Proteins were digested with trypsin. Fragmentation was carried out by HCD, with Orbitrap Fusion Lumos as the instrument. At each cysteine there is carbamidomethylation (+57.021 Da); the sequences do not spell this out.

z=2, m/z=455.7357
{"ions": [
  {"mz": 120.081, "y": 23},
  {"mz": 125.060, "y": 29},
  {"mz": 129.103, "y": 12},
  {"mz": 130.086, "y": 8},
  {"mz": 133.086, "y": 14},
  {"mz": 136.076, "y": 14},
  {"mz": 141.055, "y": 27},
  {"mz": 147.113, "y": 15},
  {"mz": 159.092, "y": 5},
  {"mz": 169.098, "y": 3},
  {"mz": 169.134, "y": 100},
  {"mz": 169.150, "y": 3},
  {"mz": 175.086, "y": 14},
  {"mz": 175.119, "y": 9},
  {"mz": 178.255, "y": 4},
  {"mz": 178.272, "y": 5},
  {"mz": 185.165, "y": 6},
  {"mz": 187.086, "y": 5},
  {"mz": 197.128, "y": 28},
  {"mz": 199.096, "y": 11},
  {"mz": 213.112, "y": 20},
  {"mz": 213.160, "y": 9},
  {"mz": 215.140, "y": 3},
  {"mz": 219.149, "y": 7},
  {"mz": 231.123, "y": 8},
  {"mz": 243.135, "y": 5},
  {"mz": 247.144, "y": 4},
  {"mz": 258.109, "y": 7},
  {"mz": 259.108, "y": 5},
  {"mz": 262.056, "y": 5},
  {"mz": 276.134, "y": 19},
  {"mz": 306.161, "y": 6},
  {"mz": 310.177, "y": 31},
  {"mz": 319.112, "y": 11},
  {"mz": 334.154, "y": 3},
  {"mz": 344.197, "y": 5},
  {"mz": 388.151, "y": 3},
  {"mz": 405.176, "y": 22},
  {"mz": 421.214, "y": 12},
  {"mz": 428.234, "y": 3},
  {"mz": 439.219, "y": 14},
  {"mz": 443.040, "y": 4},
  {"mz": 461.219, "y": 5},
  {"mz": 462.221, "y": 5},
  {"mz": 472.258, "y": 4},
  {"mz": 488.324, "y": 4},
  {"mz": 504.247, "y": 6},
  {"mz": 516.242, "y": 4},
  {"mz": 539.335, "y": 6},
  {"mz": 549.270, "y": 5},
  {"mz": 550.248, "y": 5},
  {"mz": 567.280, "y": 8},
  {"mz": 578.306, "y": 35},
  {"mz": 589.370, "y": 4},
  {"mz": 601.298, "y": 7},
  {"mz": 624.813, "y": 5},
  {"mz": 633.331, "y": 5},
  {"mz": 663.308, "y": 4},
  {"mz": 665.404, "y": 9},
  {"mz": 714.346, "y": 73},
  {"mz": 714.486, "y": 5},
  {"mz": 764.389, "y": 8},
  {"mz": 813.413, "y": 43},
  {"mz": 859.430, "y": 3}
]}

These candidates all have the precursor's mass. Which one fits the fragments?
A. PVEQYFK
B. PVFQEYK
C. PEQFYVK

PVFQEYK (B).

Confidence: 99%
Interpreted peaks: 120.081: Imm-F; 129.103: y1-H2O; 130.086: y1-NH3; 136.076: Imm-Y; 147.113: y1; 169.134: a2; 197.128: b2; 219.149: VF-CO internal; 247.144: VF internal; 258.109: QE internal; 276.134: FQ internal; 310.177: y2; 344.197: b3; 405.176: FQE internal; 439.219: y3; 472.258: b4; 504.247: VFQE internal; 549.270: y4-H2O; 550.248: y4-NH3; 567.280: y4; 601.298: b5; 714.346: y5; 813.413: y6